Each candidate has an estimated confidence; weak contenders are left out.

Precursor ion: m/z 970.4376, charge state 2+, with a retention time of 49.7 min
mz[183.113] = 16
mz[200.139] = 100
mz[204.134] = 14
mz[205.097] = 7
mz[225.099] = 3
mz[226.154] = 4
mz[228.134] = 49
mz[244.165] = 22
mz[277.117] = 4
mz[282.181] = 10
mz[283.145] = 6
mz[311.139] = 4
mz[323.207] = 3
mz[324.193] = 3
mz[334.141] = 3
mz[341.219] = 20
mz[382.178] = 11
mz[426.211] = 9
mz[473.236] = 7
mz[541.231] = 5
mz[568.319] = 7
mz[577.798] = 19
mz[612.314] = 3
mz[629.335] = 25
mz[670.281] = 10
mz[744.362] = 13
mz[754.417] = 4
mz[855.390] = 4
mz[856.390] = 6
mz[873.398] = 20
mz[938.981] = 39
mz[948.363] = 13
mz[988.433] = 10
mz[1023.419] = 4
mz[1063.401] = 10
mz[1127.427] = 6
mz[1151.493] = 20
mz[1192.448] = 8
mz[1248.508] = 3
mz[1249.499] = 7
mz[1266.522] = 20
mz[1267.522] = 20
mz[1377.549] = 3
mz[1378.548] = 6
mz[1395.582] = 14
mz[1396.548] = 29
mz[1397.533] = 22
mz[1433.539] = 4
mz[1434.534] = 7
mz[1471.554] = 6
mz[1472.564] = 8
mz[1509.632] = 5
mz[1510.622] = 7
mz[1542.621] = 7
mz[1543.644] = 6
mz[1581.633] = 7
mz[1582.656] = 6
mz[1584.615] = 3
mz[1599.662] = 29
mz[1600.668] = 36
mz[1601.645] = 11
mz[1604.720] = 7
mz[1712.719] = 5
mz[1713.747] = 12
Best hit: NLLGFEDYDEDRGPDGK
Chance of being right: 99%
Elemental formula: C83H122N22O32 | Precursor mass error: +0.6 ppm | From protein: Cilia- and flagella-associated protein 251 (LMXM_25_1600, E9AXP0) | Residues: 1123-1139 | Protein's organism: Leishmania mexicana | Neutral mass: 1938.861 Da
Ions assigned: [(200.139, "a2"), (228.134, "b2"), (1600.668, "y14 iso1"), (1599.662, "y14"), (629.335, "y6"), (1267.522, "y11 iso1"), (873.398, "y8"), (341.219, "b3"), (1151.493, "y10"), (1266.522, "y11"), (204.134, "y2"), (744.362, "y7"), (988.433, "y9"), (426.211, "int DRGP"), (1581.633, "y14-H2O"), (205.097, "int GF"), (1249.499, "y11-NH3"), (1542.621, "y13"), (473.236, "y5"), (1378.548, "y12-NH3"), (1712.719, "y15"), (855.390, "y8-H2O"), (277.117, "int FE"), (324.193, "b3-NH3"), (612.314, "y6-NH3"), (323.207, "b3-H2O"), (1377.549, "y12-H2O"), (334.141, "int GFE"), (1248.508, "y11-H2O")]

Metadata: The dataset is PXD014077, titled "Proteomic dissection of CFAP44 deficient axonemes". Sample species: Leishmania mexicana MHOM/GT/2001/U1103. Conditions of this sample: strain: MHOM/GT/2001/U1103 Cas9 T7; material: flagellar skeletons (axonemes) of promastigotes; genotype: parental (Cas9 T7); extract: detergent- and salt-insoluble flagellar skeleton fraction. The protease used was trypsin. Spectra were acquired by HCD fragmentation; the instrument was Q Exactive.